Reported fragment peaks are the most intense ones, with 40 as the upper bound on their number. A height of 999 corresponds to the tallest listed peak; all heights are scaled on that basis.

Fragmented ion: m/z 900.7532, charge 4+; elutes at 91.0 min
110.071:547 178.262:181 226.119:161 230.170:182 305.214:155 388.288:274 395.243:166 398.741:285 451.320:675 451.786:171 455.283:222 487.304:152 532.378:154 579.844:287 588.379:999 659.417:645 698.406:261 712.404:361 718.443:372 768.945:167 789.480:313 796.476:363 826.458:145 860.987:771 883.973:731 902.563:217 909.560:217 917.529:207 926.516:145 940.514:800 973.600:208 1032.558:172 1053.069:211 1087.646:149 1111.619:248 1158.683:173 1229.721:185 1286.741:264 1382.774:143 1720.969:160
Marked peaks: immonium H (110.071), internal-PGA (226.119), tag ion (305.214), b5++ (395.243), y4++ (398.741), y1 (451.320), b6++ (451.786), y5++ (455.283), b7++ (487.304), b2 (532.378), b9++ (579.844), y2 (588.379), y3 (659.417), b12++ (712.404), b4 (718.443), b13++ (768.945), b5 (789.480), y4 (796.476), b14++ (826.458), y14++ (860.987), b15++ (883.973), b6 (902.563), y5 (909.560), y15++ (917.529), b16++ (940.514), b7 (973.600), y17++ (1032.558), b19++ (1053.069), b8 (1087.646), y7 (1111.619), b9 (1158.683), b10 (1229.721), b11 (1286.741), y10 (1382.774), y14 (1720.969)
Best hit: K(tmtpro)VADALANAAGHLDDLPGALSALSDLHAHK(tmtpro)
Estimated confidence: very likely
Monoisotopic mass: 3598.9717 Da; Error: +3.3 ppm; Matched intensity: 91%; Backbone bonds with an ion: 22 of 29; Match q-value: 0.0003; Measured neutral mass: 3598.984 Da; Order not shown by the fragments: K1-V2, A3-D4, P17-A19, S21-L23, S24-D25

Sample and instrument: Sampled organism(s): Mus musculus. Conditions of this sample: material: heart. Protein digestion was performed with trypsin. The instrument in this experiment was Orbitrap Fusion Lumos; ions were fragmented by HCD.